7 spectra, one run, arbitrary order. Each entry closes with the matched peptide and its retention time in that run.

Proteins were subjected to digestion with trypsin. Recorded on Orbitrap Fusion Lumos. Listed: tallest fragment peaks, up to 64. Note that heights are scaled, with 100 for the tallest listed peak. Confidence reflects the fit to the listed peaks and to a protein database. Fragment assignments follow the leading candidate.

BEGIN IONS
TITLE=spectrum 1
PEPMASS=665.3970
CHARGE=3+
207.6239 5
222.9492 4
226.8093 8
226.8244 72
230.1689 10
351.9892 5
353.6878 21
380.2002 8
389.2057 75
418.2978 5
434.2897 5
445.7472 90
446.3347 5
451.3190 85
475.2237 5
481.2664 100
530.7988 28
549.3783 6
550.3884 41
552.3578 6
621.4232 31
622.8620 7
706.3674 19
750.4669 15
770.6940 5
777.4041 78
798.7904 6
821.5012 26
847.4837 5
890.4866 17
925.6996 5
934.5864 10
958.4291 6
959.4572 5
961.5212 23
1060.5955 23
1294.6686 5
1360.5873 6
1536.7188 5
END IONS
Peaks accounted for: 451.3190 -> y1 +K[+304.2071], 550.3884 -> y2 +V, 621.4232 -> y3 +A, 750.4669 -> y4 +E, 821.5012 -> y5 +A, 934.5864 -> y6 +I, 706.3674 -> b4, 777.4041 -> b5 +A, 890.4866 -> b6 +L, 961.5212 -> b7 +A, 1060.5955 -> b8 +V, 434.2897 -> y1-NH3
Sequence: [+304.2071]-SNAEALAVIAEAVK[+304.2071]
Est. probability: 99%
Retention time: 86.5 min

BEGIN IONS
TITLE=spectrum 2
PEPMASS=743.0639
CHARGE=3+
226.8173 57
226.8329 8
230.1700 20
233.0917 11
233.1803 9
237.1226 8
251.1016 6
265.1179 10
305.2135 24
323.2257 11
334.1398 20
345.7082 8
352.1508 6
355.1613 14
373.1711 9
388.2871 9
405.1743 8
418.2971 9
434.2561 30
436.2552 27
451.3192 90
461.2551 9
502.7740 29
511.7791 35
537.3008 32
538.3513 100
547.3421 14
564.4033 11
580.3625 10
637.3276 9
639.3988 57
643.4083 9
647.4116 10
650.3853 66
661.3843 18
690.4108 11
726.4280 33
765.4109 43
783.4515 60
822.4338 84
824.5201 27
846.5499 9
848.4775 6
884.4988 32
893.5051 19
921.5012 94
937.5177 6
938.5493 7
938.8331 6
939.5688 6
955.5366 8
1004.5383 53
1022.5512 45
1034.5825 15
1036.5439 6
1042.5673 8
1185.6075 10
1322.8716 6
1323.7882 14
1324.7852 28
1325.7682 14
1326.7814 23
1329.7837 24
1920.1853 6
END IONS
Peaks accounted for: 451.3192 -> y1 +K[+304.2071], 538.3513 -> y2 +S, 639.3988 -> y3 +T, 726.4280 -> y4 +S, 783.4515 -> y5 +G, 884.4988 -> y6 +T, 955.5366 -> y7 +A, 1042.5673 -> y8 +S, 436.2552 -> b1 +[+304.2071]-M, 537.3008 -> b2 +T, 650.3853 -> b3 +L, 765.4109 -> b4 +N[+0.9840], 822.4338 -> b5 +G, 921.5012 -> b6 +V, 1022.5512 -> b7 +T, 1185.6075 -> b8 +Y, 937.5177 -> y7-H2O, 1004.5383 -> b7-H2O, 893.5051 -> a6, 233.0917 -> internal-YS-H2O, 237.1226 -> internal-TY-CO, 251.1016 -> internal-YS, 265.1179 -> internal-TY, 334.1398 -> internal-TYS-H2O, 352.1508 -> internal-TYS, 373.1711 -> internal-N[+0.9840]GVT, 305.2135 -> intact tag
Sequence: [+304.2071]-MTLN[+0.9840]GVTYSATGSTSK[+304.2071]
Est. probability: 99%
Retention time: 63.3 min

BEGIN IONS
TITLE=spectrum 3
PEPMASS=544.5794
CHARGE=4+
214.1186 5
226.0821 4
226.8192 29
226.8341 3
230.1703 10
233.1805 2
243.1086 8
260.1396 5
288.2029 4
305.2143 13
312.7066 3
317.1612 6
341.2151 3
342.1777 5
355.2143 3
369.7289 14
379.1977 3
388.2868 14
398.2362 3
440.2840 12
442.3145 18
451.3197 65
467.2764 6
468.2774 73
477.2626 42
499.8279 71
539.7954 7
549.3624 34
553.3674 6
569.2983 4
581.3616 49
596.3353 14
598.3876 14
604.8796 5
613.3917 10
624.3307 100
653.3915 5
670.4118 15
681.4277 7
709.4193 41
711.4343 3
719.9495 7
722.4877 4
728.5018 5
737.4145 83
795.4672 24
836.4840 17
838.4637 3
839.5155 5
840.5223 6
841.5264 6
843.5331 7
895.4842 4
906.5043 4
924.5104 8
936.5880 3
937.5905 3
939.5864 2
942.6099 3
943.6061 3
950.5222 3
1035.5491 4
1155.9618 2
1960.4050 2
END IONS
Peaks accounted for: 451.3197 -> y1 +K[+304.2071], 442.3145 -> y2^2+ +K[+304.2071], 499.8279 -> y3^2+ +N[+0.9840], 549.3624 -> y4^2+ +V, 613.3917 -> y5^2+ +Q, 670.4118 -> y6^2+ +N, 719.9495 -> y7^2+ +V, 477.2626 -> b2 +[+304.2071]-GD, 624.3307 -> b3 +F, 737.4145 -> b4 +I, 836.4840 -> b5 +V, 950.5222 -> b6 +N, 604.8796 -> y5-NH3^2+, 711.4343 -> y7-NH3^2+, 596.3353 -> a3, 709.4193 -> a4, 214.1186 -> internal-VN, 243.1086 -> internal-NQ, 342.1777 -> internal-VNQ, 305.2143 -> intact tag
Sequence: [+304.2071]-GDFIVNQVN[+0.9840]K[+304.2071]K[+304.2071]
Est. probability: 99%
Retention time: 61.9 min

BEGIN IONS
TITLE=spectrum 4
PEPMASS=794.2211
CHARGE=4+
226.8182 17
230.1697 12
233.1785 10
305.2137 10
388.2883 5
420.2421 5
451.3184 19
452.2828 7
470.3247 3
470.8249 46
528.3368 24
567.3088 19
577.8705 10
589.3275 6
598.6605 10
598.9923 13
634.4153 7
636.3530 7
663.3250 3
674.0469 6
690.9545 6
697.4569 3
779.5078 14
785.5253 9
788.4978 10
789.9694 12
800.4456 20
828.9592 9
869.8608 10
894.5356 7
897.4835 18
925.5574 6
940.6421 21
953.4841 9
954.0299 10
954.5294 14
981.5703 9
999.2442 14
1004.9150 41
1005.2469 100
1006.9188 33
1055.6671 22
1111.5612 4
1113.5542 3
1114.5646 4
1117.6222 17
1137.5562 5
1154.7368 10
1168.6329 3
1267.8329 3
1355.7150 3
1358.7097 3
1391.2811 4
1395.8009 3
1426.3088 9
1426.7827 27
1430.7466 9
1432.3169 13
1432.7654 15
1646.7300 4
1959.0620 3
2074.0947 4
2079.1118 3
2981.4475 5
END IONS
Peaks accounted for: 451.3184 -> y1 +K[+304.2071], 940.6421 -> y3 +GK[+304.2071], 470.8249 -> y3^2+, 1055.6671 -> y4 +N[+0.9840], 528.3368 -> y4^2+, 1154.7368 -> y5 +V, 577.8705 -> y5^2+, 1267.8329 -> y6 +I, 634.4153 -> y6^2+, 690.9545 -> y7^2+ +L, 869.8608 -> y16^3+, 452.2828 -> b1 +[+304.2071]-F, 567.3088 -> b2 +D, 953.4841 -> b6, 800.4456 -> b9^2+ +VK[+304.2071]D, 828.9592 -> b10^2+ +G, 897.4835 -> b11^2+ +H, 598.6605 -> b11^3+, 954.0299 -> b12^2+ +L, 636.3530 -> b12^3+, 674.0469 -> b13^3+ +I, 1117.6222 -> b15^2+ +VN[+0.9840], 789.9694 -> p-NH3^4+, 305.2137 -> intact tag, 598.9923 -> b11^3+ isotope, 954.5294 -> b12^2+ isotope
Sequence: [+304.2071]-FDGTVEVK[+304.2071]DGHLIVN[+0.9840]GK[+304.2071]K[+304.2071]
Est. probability: 99%
Retention time: 67.7 min

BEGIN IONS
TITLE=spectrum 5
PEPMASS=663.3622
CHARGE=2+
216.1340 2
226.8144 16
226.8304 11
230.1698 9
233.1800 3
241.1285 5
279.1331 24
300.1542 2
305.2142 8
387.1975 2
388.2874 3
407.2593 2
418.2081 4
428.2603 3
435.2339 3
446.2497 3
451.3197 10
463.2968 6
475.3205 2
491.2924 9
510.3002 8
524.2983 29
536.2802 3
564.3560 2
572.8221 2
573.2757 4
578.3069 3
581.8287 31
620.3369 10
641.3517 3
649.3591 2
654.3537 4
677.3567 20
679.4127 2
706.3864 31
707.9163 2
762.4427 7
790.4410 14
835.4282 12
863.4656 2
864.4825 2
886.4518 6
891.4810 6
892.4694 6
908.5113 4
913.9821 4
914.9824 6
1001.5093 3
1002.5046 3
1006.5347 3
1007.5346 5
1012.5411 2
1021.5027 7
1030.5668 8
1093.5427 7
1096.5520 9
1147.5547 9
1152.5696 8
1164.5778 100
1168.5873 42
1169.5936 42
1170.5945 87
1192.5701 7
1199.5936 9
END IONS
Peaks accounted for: 279.1331 -> y2 +PY, 435.2339 -> y3 +R, 536.2802 -> y4 +T, 649.3591 -> y5 +I, 706.3864 -> y6 +G, 835.4282 -> y7 +E, 491.2924 -> b1 +[+304.2071]-W, 620.3369 -> b2 +E, 677.3567 -> b3 +G, 790.4410 -> b4 +I, 891.4810 -> b5 +T, 524.2983 -> b6^2+ +R, 572.8221 -> b7^2+ +P, 418.2081 -> y3-NH3, 1030.5668 -> b6-NH3, 463.2968 -> a1, 762.4427 -> a4, 654.3537 -> p-H2O^2+, 300.1542 -> internal-EGI, 428.2603 -> internal-GITR, 305.2142 -> intact tag
Sequence: [+304.2071]-WEGITRPY
Est. probability: 99%
Retention time: 65.7 min

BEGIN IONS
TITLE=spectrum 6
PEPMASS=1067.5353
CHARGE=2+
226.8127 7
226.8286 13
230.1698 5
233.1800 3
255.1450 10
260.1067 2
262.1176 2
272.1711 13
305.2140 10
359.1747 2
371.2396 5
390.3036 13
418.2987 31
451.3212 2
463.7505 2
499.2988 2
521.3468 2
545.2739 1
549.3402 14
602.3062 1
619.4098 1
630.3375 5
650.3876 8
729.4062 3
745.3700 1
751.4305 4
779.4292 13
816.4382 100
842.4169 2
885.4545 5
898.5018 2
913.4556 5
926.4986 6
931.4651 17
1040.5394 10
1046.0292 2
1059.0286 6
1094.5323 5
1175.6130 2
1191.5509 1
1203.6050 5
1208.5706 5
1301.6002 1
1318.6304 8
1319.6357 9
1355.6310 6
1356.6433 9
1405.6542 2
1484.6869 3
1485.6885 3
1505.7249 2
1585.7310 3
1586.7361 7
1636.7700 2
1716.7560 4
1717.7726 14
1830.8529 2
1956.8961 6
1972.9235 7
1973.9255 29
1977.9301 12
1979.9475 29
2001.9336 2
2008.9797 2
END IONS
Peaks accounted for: 272.1711 -> y2 +PR, 371.2396 -> y3 +V, 499.2988 -> y4 +Q, 630.3375 -> y5 +M, 729.4062 -> y6 +V, 816.4382 -> y7 +S, 931.4651 -> y8 +N[+0.9840], 1094.5323 -> y9 +Y, 1208.5706 -> y10 +N, 1355.6310 -> y11 +F, 1484.6869 -> y12 +E, 1585.7310 -> y13 +T, 1716.7560 -> y14 +M, 418.2987 -> b1 +[+304.2071]-L, 549.3402 -> b2 +M, 650.3876 -> b3 +T, 779.4292 -> b4 +E, 926.4986 -> b5 +F, 1040.5394 -> b6 +N, 1203.6050 -> b7 +Y, 1318.6304 -> b8 +N[+0.9840], 1405.6542 -> b9 +S, 255.1450 -> y2-NH3, 913.4556 -> y8-H2O, 1191.5509 -> y10-NH3, 1301.6002 -> b8-NH3, 390.3036 -> a1, 521.3468 -> a2, 751.4305 -> a4, 898.5018 -> a5, 1175.6130 -> a7, 1059.0286 -> p-NH3^2+, 260.1067 -> internal-MQ, 262.1176 -> internal-FN, 359.1747 -> internal-VMQ, 305.2140 -> intact tag, 1319.6357 -> b8 isotope, 1356.6433 -> y11 isotope, 1485.6885 -> y12 isotope
Sequence: [+304.2071]-LMTEFNYN[+0.9840]SVMQVPR
Est. probability: 99%
Retention time: 82.1 min

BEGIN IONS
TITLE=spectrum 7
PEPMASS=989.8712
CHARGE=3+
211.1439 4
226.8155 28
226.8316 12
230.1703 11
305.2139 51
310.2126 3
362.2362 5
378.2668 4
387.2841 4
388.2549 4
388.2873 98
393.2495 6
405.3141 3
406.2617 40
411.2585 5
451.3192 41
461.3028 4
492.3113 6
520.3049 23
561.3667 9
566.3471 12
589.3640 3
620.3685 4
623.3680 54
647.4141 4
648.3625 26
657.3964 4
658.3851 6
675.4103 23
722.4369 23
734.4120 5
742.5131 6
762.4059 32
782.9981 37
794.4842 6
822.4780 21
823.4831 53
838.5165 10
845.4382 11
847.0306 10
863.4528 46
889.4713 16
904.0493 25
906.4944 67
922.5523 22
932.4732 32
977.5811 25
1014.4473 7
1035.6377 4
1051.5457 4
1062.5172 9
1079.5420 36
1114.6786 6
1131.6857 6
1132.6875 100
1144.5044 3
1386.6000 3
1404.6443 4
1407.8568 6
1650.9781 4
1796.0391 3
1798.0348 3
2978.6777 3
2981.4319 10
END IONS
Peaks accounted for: 451.3192 -> y1 +K[+304.2071], 566.3471 -> y2 +D, 623.3680 -> y3 +G, 722.4369 -> y4 +V, 823.4831 -> y5 +T, 922.5523 -> y6 +V, 1035.6377 -> y7 +I, 1132.6875 -> y8 +P, 782.9981 -> y9^2+ +K[+304.2071], 847.0306 -> y10^2+ +Q, 904.0493 -> y11^2+ +N, 977.5811 -> y12^2+ +F, 406.2617 -> b1 +[+304.2071]-T, 520.3049 -> b2 +N, 648.3625 -> b3 +Q, 762.4059 -> b4 +N, 863.4528 -> b5 +T, 1014.4473 -> b6 +C[+47.9847], 1114.6786 -> y8-H2O, 838.5165 -> y10-NH3^2+, 845.4382 -> b5-H2O, 1386.6000 -> b9-NH3, 378.2668 -> a1, 492.3113 -> a2, 620.3685 -> a3, 734.4120 -> a4, 211.1439 -> internal-PI, 310.2126 -> internal-PIV, 411.2585 -> internal-PIVT, 561.3667 -> internal-QK[+304.2071], 675.4103 -> internal-NQK[+304.2071], 742.5131 -> internal-K[+304.2071]PIV, 822.4780 -> internal-FNQK[+304.2071], 305.2139 -> intact tag
Sequence: [+304.2071]-TNQNTC[+47.9847]FNQK[+304.2071]PIVTVGDK[+304.2071]
Est. probability: 90%
Retention time: 65.3 min